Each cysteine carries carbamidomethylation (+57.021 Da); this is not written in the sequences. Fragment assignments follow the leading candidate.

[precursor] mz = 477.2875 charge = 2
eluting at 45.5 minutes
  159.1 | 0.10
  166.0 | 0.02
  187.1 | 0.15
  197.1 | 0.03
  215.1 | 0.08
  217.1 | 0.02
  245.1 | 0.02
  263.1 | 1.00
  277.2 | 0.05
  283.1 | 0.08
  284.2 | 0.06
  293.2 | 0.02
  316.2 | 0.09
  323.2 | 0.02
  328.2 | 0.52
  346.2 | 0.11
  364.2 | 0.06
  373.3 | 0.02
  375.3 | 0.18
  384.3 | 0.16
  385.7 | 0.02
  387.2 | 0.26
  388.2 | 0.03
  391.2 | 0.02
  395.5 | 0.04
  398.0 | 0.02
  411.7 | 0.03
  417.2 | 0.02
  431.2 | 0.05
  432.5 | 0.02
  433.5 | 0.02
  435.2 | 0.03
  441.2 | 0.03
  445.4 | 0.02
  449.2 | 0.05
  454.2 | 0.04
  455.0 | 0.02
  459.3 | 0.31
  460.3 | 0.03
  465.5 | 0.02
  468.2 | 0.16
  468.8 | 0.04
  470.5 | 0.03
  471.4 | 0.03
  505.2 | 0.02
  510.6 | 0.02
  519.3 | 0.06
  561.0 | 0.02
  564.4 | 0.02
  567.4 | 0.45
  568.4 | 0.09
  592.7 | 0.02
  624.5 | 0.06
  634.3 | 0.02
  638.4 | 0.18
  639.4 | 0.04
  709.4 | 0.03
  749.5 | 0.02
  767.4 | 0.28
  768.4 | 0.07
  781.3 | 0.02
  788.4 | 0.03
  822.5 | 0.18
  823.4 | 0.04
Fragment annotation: a2 at 159.1, b2 at 187.1, y2 at 245.1, b3 at 316.2, b7-H2O(2+) at 346.2, y3 at 373.3, y7-H2O(2+) at 375.3, y7(2+) at 384.3, b4 at 387.2, b4 13C at 388.2, precursor-H2O(2+) at 468.2, y5 at 567.4, y5 13C at 568.4, y6 at 638.4, y6 13C at 639.4, b7 at 709.4, y7-H2O at 749.5, y7 at 767.4, y7 13C at 768.4, b8 at 822.5, b8 13C at 823.4
ID: SVEAPPKIL (0.99)
Precursor error: +1.2 ppm
Cleavages seen: 6 of 8
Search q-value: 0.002
Neutral mass: 952.560 Da
Order not shown by the fragments: S1-V2

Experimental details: Sample: Homo sapiens. The sample: method: Orbitrap Fusion Lumos, chymotrypsin digest, CID. Cleavage enzyme: chymotrypsin. For these spectra the fragmentation method was CID. Fragment m/z values are accurate only to about 0.5.